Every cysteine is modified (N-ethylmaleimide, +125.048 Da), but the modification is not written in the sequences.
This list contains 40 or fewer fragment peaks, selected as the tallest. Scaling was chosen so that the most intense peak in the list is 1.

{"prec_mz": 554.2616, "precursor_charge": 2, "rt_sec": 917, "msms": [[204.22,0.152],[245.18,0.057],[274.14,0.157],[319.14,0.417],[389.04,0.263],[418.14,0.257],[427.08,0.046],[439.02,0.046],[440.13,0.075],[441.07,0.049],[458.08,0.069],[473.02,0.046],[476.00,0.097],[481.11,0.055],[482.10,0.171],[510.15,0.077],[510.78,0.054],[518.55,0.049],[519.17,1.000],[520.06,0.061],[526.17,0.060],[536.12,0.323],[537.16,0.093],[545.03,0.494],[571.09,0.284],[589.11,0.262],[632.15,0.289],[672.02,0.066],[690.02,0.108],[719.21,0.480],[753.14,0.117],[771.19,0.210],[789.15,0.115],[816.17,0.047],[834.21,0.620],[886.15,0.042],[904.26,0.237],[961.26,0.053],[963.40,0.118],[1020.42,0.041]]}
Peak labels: 204.22 -> y2, 274.14 -> b3, 319.14 -> y3, 389.04 -> b4, 418.14 -> y4, 458.08 -> b5-H2O, 476.00 -> b5, 482.10 -> y9^2+, 510.78 -> y10^2+, 519.17 -> y5, 520.06 -> y5 isotope, 545.03 -> precursor-H2O^2+, 571.09 -> b6-H2O, 589.11 -> b6, 632.15 -> y6, 672.02 -> b7-H2O, 690.02 -> b7, 719.21 -> y7, 771.19 -> b8-H2O, 789.15 -> b8, 816.17 -> y8-H2O, 834.21 -> y8, 886.15 -> b9-H2O, 904.26 -> b9, 961.26 -> b10, 963.40 -> y9, 1020.42 -> y10
Leading candidate: SGEDSITVDGK
Confidence: very high
Formula: C44H74N12O21
Calculated monoisotopic mass: 1106.5091 Da
Precursor error: -0.5 ppm
Matched intensity: 85%
Backbone bonds with an ion: 10 of 10
Stretches of unproven order: none

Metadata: Digestion was done with trypsin. The instrument was Orbitrap Fusion Lumos, and the fragmentation method was CID. Fragment tolerance: 0.5 m/z.